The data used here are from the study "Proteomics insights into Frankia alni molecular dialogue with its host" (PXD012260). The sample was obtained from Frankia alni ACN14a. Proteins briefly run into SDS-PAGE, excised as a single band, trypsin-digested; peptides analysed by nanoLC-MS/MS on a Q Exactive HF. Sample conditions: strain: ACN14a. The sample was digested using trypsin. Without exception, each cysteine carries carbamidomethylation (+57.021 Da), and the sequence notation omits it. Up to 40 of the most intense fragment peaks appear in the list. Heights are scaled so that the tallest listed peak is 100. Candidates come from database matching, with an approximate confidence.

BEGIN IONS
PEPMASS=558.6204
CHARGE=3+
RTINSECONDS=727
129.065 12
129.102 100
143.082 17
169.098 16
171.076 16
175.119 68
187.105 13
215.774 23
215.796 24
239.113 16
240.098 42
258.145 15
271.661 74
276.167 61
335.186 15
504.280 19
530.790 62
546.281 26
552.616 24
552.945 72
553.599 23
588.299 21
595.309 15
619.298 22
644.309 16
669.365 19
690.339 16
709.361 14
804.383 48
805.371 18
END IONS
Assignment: QQLEDKKNADVETR, 99%
Mods: none
Mass error: +0.8 ppm
Matched intensity: 54%
Bonds covered: 9 of 13
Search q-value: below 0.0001
Protein: DNA-directed RNA polymerase subunit beta' (rpoC, Q0RRS9)
Protein positions: 160-173
Observed mass: 1672.839 Da
Stretches of unproven order: L3-E4, V11-E12
Matched peaks: 175.119 [y1] | 239.113 [b2-H2O] | 240.098 [b2-NH3] | 276.167 [y2] | 504.280 [y4] | 530.790 [y9++] | 552.616 [prec-H2O+++] | 552.945 [prec-NH3+++] | 588.299 [y10++] | 619.298 [y5] | 644.309 [y11-NH3++] | 690.339 [y6] | 709.361 [y12++] | 804.383 [y7]